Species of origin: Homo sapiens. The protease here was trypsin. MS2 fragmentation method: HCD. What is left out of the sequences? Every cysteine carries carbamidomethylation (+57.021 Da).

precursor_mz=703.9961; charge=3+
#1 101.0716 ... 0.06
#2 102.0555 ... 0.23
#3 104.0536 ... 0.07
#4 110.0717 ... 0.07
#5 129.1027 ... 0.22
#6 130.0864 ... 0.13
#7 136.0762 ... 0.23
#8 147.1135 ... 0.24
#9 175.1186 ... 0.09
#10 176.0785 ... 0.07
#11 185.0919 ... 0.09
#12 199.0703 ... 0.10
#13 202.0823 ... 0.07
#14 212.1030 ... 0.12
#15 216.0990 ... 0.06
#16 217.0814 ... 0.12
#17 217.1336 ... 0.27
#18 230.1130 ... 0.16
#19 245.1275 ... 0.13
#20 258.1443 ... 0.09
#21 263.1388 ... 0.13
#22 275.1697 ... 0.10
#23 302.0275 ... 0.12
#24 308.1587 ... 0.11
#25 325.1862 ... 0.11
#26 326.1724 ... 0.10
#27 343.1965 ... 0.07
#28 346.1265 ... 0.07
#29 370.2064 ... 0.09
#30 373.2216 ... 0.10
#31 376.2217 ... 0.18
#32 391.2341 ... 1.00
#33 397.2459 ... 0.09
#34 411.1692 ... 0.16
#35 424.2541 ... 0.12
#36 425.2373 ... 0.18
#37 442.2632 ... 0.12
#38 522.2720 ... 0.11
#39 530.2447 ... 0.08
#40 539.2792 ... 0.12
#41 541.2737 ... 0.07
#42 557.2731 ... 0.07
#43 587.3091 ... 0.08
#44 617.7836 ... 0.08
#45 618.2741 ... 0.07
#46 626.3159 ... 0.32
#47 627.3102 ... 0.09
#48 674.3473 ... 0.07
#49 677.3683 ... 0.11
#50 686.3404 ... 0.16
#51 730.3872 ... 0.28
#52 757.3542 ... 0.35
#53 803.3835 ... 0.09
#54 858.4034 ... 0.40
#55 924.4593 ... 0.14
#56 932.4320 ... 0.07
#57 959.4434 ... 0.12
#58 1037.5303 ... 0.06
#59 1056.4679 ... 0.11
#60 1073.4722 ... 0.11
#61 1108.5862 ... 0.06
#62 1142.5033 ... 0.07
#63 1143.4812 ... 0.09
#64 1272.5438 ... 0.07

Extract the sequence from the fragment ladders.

The neutral mass calculated from the precursor m/z 703.9961 and charge 3+ is 2108.966 Da.

y ladder as read from the C-terminus, with water plus a proton (19.018) as the base:
y1 147.1135: +128.0957 = K
y2 275.1697: +128.0562 = Q
y3 376.2217: +101.0520 = T
y4 539.2792: +163.0575 = Y
y5 626.3159: +87.0367 = S
y6 757.3542: +131.0383 = M
y7 858.4034: +101.0492 = T
y8 959.4434: +101.0400 = T
y9 1073.4722: +114.0288 = N
From the last y ion up to MH+: 1036.50 = an unread stretch

b series, reading in from the N-terminus, initial value a proton (1.007):
b2 230.1130: +229.1057 = maybe Q + T; order not shown
b3 343.1965: +113.0835 = L/I
b4 442.2632: +99.0667 = V

Between the cleavages of b 442.2632 and y 1073.4722, by the precursor mass: 595.25 = an unread stretch

Putting the steps together: [229.1057]LV[595.25]NTTMSYTQK. This is not a full sequence. Any L could be I.

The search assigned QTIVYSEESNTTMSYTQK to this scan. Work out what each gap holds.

The gap of 229.1057 is QT, calculated 229.106.
The gap of 595.25 is YSEES, calculated 595.213.
Its calculated mass is 2108.957 Da, and the precursor gives 2108.966.

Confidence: 0.99
Identified fragments:
101.0716 → a1
102.0555 → imm. E
104.0536 → imm. M
129.1027 → y1-H2O
130.0864 → y1-NH3
136.0762 → imm. Y
147.1135 → y1
199.0703 → internal SE-H2O
202.0823 → internal SN
212.1030 → b2-H2O
216.0990 → internal NT
217.0814 → internal SE
230.1130 → b2
258.1443 → y2-NH3
263.1388 → internal VY
275.1697 → y2
325.1862 → b3-H2O
326.1724 → b3-NH3
343.1965 → b3
346.1265 → internal SEE
376.2217 → y3
424.2541 → b4-H2O
425.2373 → b4-NH3
442.2632 → b4
539.2792 → y4
587.3091 → b5-H2O
626.3159 → y5
674.3473 → b6-H2O
757.3542 → y6
803.3835 → b7-H2O
858.4034 → y7
932.4320 → b8-H2O
959.4434 → y8
1056.4679 → y9-NH3
1073.4722 → y9
1142.5033 → y10-H2O
1143.4812 → y10-NH3
1272.5438 → y11-NH3